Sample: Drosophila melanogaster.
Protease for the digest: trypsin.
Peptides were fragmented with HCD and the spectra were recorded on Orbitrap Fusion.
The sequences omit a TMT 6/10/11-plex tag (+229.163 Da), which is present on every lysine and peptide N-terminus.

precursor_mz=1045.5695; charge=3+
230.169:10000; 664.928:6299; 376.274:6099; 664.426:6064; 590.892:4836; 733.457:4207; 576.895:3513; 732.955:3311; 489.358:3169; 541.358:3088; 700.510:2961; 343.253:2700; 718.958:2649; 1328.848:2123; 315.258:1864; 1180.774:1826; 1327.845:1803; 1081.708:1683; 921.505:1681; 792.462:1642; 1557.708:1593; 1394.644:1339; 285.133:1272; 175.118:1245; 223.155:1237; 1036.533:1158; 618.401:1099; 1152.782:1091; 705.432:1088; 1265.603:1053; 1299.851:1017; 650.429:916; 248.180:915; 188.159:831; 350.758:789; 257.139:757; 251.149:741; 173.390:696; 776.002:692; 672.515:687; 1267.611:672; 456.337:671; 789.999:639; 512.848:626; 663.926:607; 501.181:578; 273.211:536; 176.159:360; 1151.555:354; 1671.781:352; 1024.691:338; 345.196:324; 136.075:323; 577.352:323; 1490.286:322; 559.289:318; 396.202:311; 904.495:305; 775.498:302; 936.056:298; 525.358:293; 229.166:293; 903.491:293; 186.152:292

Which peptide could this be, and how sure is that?
  IKPLNGVFHIYENDDESSEIK [very high, 99%]

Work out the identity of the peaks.
136.075 = Imm-Y, 223.155 = internal HI-CO, 230.169 = cleaved tag, 251.149 = internal HI, 257.139 = internal FH-CO, 285.133 = internal FH, 315.258 = a(1), 343.253 = b(1), 350.758 = b(2)++, 376.274 = y(1), 489.358 = y(2), 512.848 = b(5)++, 541.358 = b(6)++, 590.892 = b(7)++, 618.401 = y(3), 664.426 = b(8)++, 664.928 = b(8)++ M+1, 672.515 = a(2), 700.510 = b(2), 705.432 = y(4), 732.955 = b(9)++, 733.457 = b(9)++ M+1, 792.462 = y(5), 903.491 = y(6)-H2O, 904.495 = y(6)-H2O M+1, 921.505 = y(6), 1024.691 = b(5), 1036.533 = y(7), 1081.708 = b(6), 1151.555 = y(8), 1152.782 = a(7), 1180.774 = b(7), 1265.603 = y(9), 1299.851 = a(8), 1327.845 = b(8), 1328.848 = b(8) M+1, 1394.644 = y(10), 1557.708 = y(11)

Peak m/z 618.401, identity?
The m/z 618.401 peak is y(3), meaning the last 3 residues (EIK), charge 1+.

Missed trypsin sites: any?
Missed cleavages: none.